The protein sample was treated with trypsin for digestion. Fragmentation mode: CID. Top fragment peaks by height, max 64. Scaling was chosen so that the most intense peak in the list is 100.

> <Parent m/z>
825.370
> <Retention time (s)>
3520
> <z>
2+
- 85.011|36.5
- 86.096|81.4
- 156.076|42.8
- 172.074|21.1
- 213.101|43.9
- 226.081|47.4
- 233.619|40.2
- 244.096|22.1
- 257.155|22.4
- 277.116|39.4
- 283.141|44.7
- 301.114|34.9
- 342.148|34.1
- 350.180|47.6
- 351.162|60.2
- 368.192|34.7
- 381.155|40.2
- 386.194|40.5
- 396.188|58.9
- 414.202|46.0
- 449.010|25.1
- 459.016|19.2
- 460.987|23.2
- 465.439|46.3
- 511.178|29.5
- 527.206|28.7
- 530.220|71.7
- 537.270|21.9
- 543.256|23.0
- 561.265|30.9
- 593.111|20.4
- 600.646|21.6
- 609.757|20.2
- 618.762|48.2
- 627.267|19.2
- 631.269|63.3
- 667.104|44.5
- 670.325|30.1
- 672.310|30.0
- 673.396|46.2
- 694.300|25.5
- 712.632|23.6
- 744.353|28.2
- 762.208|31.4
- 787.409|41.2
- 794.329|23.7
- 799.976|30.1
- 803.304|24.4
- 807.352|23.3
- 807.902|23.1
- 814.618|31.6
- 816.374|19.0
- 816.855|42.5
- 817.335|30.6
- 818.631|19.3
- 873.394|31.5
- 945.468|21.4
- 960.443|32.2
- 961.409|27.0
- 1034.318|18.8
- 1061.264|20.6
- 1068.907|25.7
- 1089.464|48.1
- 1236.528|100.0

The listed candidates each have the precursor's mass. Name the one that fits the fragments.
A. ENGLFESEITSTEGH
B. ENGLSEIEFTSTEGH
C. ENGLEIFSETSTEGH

A, ENGLFESEITSTEGH.

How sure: almost certain
Assigned peaks: 86.096 [immonium L/I]; 156.076 [y(1)]; 213.101 [y(2)]; 226.081 [b(2)-H2O]; 244.096 [b(2)]; 277.116 [internal FE]; 301.114 [b(3)]; 342.148 [y(3)]; 396.188 [b(4)-H2O]; 414.202 [b(4)]; 530.220 [y(5)]; 543.256 [b(5)-H2O]; 561.265 [b(5)]; 609.757 [y(11)-H2O²⁺]; 618.762 [y(11)²⁺]; 631.269 [y(6)]; 672.310 [b(6)-H2O]; 744.353 [y(7)]; 816.374 [precursor-H2O²⁺]; 816.855 [precursor-NH3²⁺]; 873.394 [y(8)]; 960.443 [y(9)]; 1089.464 [y(10)]; 1236.528 [y(11)]